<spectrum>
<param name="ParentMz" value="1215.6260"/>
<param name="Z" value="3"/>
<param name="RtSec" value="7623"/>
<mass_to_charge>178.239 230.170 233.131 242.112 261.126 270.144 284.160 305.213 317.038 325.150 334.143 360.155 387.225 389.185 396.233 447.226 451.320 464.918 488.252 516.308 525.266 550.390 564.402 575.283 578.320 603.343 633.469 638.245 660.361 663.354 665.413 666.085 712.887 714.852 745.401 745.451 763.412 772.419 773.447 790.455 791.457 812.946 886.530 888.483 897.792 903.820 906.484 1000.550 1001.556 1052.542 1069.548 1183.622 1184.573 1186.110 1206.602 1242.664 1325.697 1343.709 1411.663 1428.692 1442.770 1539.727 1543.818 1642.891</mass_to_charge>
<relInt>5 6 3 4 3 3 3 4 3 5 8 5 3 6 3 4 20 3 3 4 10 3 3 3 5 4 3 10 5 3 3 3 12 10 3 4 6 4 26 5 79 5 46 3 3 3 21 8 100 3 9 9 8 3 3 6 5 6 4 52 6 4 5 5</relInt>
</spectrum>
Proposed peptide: [TMTpro]-PNSGIIDPGSTVTVSVM[Oxidation]LQPFDYDPNEK[TMTpro], probability 99%
PTMs: a TMTpro tag on the N-terminus, oxidation on M17 and a TMTpro tag on K28
Elemental formula: C149[13C]14H256N34[15N]4O53S
Monoisotopic mass: 3643.8577 Da
Error: -0.4 ppm
Explained intensity: 78%
Backbone bonds with an ion: 17 of 27
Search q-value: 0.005
Protein: Vesicle-associated membrane protein-associated protein A (VAPA, Q9P0L0)
Protein positions: 63-90
Neutral mass: 3643.856 Da
Stretches of unproven order: P1-N2, P8-S10, S15-Q19, P20-F21, P25-E27
What each peak is: 233.131 -> internal-M[Oxidation]L-CO, 242.112 -> internal-PGS, 261.126 -> internal-M[Oxidation]L, 305.213 -> cleaved tag, 334.143 -> internal-SVM[Oxidation], 360.155 -> internal-PFD, 387.225 -> y4-H2O 2+, 389.185 -> internal-M[Oxidation]LQ, 396.233 -> y4 2+, 447.226 -> internal-SVM[Oxidation]L, 451.320 -> y1, 488.252 -> internal-VM[Oxidation]LQ, 516.308 -> b2, 603.343 -> b3, 638.245 -> internal-PFDYD, 660.361 -> b4, 714.852 -> y9 2+, 745.451 -> a5, 773.447 -> b5, 791.457 -> y4, 886.530 -> b6, 906.484 -> y5, 1001.556 -> b7, 1069.548 -> y6, 1184.573 -> y7, 1242.664 -> b10, 1325.697 -> b11-H2O, 1343.709 -> b11, 1411.663 -> y9-NH3, 1428.692 -> y9, 1442.770 -> b12, 1539.727 -> y10-NH3, 1543.818 -> b13, 1642.891 -> b14

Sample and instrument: The origin of the sample is Homo sapiens. Cell pellets lysed in NP-40 buffer with protease and phosphatase inhibitors; 50 µg protein trypsin-digested, TMTpro labelled, fractionated, and analysed on an Orbitrap Fusion Lumos with MS2 acquisition. The sample: strain: GSC456; material: glioblastoma stem cells; health: glioblastoma; fraction: 04. Enzyme used for proteolysis: trypsin. Setup: Orbitrap Fusion Lumos, HCD.